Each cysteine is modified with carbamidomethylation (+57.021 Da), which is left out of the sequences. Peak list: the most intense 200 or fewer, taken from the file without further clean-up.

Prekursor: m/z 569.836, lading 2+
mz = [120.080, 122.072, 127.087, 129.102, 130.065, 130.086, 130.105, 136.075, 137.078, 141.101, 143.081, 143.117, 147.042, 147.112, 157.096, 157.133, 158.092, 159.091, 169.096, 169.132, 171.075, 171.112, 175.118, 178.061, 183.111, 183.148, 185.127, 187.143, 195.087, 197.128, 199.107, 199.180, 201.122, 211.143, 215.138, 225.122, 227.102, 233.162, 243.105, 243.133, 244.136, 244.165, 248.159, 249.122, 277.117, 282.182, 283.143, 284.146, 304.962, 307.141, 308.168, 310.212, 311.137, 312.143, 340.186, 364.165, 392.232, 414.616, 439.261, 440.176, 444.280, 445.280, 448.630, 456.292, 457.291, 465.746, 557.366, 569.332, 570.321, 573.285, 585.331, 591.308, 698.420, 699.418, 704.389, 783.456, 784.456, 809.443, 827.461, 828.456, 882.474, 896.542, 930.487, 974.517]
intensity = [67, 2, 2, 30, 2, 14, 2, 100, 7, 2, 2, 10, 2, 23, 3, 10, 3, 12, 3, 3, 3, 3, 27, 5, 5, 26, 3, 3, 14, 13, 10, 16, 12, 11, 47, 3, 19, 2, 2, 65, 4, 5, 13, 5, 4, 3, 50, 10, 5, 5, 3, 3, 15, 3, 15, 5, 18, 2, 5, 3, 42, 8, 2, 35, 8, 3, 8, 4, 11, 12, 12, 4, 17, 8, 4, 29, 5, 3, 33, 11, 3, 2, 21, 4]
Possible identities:
  LELPEIPVTK - 0.99
Elemental formula: C53H91N11O16
Explained intensity: 31%
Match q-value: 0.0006
Protein: A kinase anchor protein 11 (Akap11, E9Q777)
Location: 334-343
Protein's organism: Mus musculus
Observed mass: 1137.657 Da
Ion assignments:
129.102  y1-H2O
130.086  y1-NH3
130.105  y1-H2O 13C
147.112  y1
215.138  a2
225.122  b2-H2O
243.133  b2
244.136  b2 13C
248.159  y2
310.212  internal IPV
340.186  internal ELP
392.232  y7(2+)
444.280  y4
445.280  y4 13C
557.366  y5
783.456  y7
784.456  y7 13C
896.542  y8

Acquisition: The biological source of the sample is Mus musculus. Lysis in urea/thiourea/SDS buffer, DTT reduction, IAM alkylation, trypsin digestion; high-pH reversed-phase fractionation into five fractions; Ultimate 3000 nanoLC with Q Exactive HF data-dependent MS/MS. Conditions of this sample: material: male germ cells; fraction: fraction 2. enzyme=trypsin. MS/MS on Q Exactive HF, fragmentation by HCD.